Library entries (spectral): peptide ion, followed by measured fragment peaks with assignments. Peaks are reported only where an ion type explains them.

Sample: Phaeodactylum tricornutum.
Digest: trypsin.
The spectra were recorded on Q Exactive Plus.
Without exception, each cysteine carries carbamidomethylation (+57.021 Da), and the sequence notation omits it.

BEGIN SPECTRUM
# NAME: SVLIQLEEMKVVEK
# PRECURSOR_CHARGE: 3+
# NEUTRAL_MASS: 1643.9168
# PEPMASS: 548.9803
# ProductMz|RA %|Annotation
129.102|24|y1-H2O+
130.086|10|y1-NH3+
147.112|14|y1+
159.112|100|a2+
187.107|34|b2+
199.179|29|int(LI-CO)
214.154|9|int(IQ-CO)
227.174|9|int(LI)
242.149|15|int(IQ)
258.143|8|y2-H2O+
259.091|4|int(EE)
276.155|6|y2+
300.190|8|b3+
355.232|13|int(LIQ)
371.190|6|int(QLE)
375.221|7|y3+
474.292|6|y4+
518.226|4|int(EEMK)
552.797|4|y9++
602.385|4|y5+
607.822|13|y10-H2O++
608.316|22|y10-NH3++
616.830|4|y10++
673.370|5|y11++
733.423|6|y6+
862.461|8|y7+
991.509|13|y8+
1104.589|16|y9+
1232.657|5|y10+
END SPECTRUM
How sure: 99%

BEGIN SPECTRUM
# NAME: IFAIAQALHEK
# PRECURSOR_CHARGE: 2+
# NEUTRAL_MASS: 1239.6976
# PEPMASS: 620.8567
# ProductMz|RA %|Annotation
86.097|100|L/I immonium
101.071|13|Q immonium
102.055|8|E immonium
110.071|13|H immonium
120.080|50|F immonium
129.102|37|y1-H2O+
130.086|8|y1-NH3+
147.112|11|y1+
157.133|15|int(AI-CO)
185.127|9|int(AI)
191.117|3|int(FA-CO)
219.112|7|int(FA)
233.164|40|a2+
256.163|3|int(AIA)
258.144|54|y2-H2O+
261.158|34|b2+
267.107|5|int(HE)
276.154|5|y2+
332.195|26|b3+
413.213|16|y3+
455.263|4|y8++
490.777|4|y9++
526.296|5|y4+
597.333|7|y5+
708.366|4|y6-NH3+
725.390|5|y6+
796.428|23|y7+
909.512|10|y8+
980.549|22|y9+
1127.611|4|y10+
END SPECTRUM
How sure: 99%